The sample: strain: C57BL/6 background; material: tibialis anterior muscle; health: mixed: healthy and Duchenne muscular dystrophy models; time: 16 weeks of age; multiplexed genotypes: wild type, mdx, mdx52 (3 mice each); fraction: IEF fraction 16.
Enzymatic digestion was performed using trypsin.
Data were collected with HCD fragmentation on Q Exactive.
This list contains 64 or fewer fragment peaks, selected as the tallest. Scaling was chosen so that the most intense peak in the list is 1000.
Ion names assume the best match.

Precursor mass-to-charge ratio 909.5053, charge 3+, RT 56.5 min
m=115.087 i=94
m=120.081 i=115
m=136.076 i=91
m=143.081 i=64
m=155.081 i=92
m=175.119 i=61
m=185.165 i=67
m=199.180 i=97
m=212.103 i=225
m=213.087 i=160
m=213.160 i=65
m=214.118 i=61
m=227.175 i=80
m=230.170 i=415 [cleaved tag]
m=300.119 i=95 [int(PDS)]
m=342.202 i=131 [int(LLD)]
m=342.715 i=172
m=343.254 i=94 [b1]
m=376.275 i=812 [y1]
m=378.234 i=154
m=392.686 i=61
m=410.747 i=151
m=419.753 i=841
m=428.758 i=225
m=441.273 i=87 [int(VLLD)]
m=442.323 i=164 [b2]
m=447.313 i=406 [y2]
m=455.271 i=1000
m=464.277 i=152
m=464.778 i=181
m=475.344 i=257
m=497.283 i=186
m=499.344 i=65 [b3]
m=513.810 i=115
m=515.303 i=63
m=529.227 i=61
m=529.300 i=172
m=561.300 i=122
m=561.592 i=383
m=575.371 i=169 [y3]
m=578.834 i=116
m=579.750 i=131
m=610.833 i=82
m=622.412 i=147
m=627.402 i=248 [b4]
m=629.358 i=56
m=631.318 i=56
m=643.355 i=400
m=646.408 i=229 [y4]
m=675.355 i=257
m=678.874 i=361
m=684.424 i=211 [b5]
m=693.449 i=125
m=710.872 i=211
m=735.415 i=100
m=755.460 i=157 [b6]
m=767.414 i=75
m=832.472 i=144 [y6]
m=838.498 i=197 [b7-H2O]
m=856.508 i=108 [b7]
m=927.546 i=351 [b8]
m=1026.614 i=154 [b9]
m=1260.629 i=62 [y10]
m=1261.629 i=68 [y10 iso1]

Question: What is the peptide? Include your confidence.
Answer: [TMT6plex]-LVGQGATAVLLDVPDSEGEAQAK[TMT6plex] (0.99)

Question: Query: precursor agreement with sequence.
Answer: +1.4 ppm, based on a calculated m/z of 909.5041.

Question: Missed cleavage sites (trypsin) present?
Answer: There are none.

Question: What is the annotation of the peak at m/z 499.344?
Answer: mz=499.344; ion=b3; description=the first 3 residues (LVG), charge 1+

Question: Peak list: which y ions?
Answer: y1, y2, y3, y4, y6 and y10.